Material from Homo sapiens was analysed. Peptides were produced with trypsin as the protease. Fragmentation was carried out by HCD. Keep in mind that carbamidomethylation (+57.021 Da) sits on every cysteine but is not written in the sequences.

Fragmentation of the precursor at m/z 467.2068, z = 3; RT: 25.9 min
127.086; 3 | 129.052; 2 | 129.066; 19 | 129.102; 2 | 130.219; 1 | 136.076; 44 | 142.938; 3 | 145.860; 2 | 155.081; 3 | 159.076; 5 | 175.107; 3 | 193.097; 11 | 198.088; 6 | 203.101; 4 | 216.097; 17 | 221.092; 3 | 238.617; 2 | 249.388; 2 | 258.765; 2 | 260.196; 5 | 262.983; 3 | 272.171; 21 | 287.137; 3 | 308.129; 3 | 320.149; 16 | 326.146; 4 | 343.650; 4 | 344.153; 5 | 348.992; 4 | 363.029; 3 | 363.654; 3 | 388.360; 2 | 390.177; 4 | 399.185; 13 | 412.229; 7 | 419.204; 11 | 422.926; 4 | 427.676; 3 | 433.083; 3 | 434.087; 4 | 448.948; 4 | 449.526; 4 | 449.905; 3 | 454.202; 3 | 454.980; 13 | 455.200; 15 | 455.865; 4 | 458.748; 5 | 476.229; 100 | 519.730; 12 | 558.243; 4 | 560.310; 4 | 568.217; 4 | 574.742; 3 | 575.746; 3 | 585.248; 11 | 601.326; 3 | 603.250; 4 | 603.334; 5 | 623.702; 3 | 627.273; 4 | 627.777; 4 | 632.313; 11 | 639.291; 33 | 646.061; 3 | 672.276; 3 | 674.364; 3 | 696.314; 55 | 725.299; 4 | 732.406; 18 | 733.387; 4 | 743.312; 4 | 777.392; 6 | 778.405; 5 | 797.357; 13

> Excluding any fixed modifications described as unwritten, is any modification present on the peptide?
Yes, the following: oxidation on M12.

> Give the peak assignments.
y2 +PR at 272.171; y3 +M(ox) at 419.204; y4 +G at 476.229; y4++ at 238.617; y5 +Y at 639.291; y5++ at 320.149; y6 +G at 696.314; y7 +T at 797.357; y7++ at 399.185; b2 +GA at 129.066; b3 +S at 216.097; b4 +Q at 344.153; b7 +AGM at 603.250; y4-CH4SO at 412.229; y6-CH4SO at 632.313; y7-H2O++ at 390.177; y10-H2O++ at 519.730; y12-H2O++ at 627.273; b3-H2O at 198.088; b4-H2O at 326.146; b6-H2O at 454.202; b7-H2O at 585.248; b9-H2O at 743.312; internal-AS at 159.076; internal-GY-CO at 193.097; internal-GY at 221.092; Y immonium at 136.076; y12-H2O++ isotope at 627.777

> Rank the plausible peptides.
GASQAGMTGYGM(ox)PR
ID confidence: almost certain

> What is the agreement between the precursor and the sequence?
From the calculated m/z, 467.2079, an error of -2.5 ppm follows.